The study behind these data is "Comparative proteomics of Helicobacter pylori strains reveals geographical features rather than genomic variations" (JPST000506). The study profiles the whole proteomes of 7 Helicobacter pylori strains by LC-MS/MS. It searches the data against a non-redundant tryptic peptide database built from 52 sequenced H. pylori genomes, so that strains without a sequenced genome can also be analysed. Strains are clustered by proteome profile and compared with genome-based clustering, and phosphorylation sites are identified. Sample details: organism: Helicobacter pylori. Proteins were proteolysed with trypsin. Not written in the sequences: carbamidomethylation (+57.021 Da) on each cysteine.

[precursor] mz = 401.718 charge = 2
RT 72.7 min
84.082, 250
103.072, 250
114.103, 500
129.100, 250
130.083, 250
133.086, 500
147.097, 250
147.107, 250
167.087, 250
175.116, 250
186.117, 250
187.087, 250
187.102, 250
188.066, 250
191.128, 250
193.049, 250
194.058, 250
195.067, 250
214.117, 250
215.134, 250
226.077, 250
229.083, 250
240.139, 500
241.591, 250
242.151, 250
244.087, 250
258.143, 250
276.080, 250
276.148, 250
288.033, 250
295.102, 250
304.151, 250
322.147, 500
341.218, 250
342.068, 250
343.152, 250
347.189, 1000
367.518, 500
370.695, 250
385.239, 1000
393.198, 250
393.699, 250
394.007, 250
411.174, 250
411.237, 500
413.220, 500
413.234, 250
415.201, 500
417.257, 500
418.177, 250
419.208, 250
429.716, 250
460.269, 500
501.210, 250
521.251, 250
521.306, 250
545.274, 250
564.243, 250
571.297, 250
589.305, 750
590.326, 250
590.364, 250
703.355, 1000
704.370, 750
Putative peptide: VNEIAEK, 99%
Mods: none | Calculated mass: 801.4232 Da | Matched intensity: 32% | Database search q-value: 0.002 | Observed mass: 801.421 Da
Fragment ions: Imm-K-NH3 84.082, y1-H2O 129.100, y1-NH3 130.083, y1 147.107, a2 186.117, b2 214.117, y2-H2O 258.143, y2 276.148, b3 343.152, y3 347.189, precursor-NH3²⁺ 393.198, precursor-NH3²⁺ 13C 393.699, y4 460.269, y5-H2O 571.297, y5 589.305, y6 703.355, y6 13C 704.370